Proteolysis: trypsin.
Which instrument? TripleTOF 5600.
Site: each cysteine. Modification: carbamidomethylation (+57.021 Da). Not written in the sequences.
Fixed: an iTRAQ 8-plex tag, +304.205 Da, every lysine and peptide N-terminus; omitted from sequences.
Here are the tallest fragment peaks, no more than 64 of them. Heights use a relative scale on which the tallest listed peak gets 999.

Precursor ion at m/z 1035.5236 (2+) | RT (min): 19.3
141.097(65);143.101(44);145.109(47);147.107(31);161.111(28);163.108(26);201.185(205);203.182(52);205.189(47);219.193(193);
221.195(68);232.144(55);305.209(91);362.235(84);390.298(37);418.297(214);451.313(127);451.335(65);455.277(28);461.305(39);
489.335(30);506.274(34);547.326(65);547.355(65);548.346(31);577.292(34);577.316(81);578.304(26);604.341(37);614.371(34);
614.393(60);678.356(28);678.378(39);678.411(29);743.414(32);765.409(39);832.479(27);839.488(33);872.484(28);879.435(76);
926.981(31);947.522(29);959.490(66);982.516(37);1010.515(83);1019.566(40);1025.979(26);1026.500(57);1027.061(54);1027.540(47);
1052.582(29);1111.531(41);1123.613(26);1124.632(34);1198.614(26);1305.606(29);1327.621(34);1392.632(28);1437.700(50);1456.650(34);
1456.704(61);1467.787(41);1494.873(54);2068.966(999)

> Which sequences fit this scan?
LEMSNMTSEEYK (99%)

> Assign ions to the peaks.
451.313: y1
614.371: y2
743.414: y3
872.484: y4
959.490: y5
1305.606: y8
1392.632: y9
418.297: b1
547.326: b2
678.378: b3
765.409: b4
879.435: b5
1010.515: b6
1111.531: b7
1327.621: b9
1456.650: b10
390.298: a1
1026.500: precursor-H2O++
305.209: intact tag

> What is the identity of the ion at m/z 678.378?
The identity of the m/z 678.378 peak is b3: the first 3 residues (LEM), charge 1+.

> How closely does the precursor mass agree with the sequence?
We calculate m/z 1035.5208, so the error is +2.7 ppm.

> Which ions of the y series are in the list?
y1, y2, y3, y4, y5, y8 and y9.